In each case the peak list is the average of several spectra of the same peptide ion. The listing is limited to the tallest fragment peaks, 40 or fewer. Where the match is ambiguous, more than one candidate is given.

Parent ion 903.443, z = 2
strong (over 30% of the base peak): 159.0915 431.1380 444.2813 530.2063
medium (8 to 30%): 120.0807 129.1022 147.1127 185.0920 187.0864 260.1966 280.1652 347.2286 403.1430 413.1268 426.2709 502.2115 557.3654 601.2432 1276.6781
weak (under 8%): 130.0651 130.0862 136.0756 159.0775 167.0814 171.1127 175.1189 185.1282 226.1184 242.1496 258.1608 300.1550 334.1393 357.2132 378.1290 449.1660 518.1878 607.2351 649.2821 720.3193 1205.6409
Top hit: C(pyrocam)TWVASDFDALIPSLK
Est. probability: 0.99
Mods: cyclised carbamidomethylation on C1
Explained intensity: 84%
Backbone bonds with an ion: 8 of 15
Order not fixed by the main ion series: C1-W3, S6-L11
Interpreted peaks: 120.0807: imm. F; 129.1022: y(1)-H2O; 130.0862: y(1)-NH3; 147.1127: y(1); 159.0775: internal-AS; 159.0915: imm. W; 167.0814: internal-PS-H2O; 171.1127: internal-VA; 185.0920: internal-PS; 185.1282: internal-AL; 260.1966: y(2); 300.1550: internal-DAL; 334.1393: internal-FDA; 347.2286: y(3); 378.1290: internal-DFD; 403.1430: a(3); 413.1268: b(3)-H2O; 426.2709: y(4)-H2O; 431.1380: b(3); 444.2813: y(4); 449.1660: internal-DFDA; 502.2115: a(4); 530.2063: b(4); 557.3654: y(5); 601.2432: b(5); 1205.6409: y(11); 1276.6781: y(12)

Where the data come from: Sample source (organism): Escherichia coli. Fragmentation = HCD.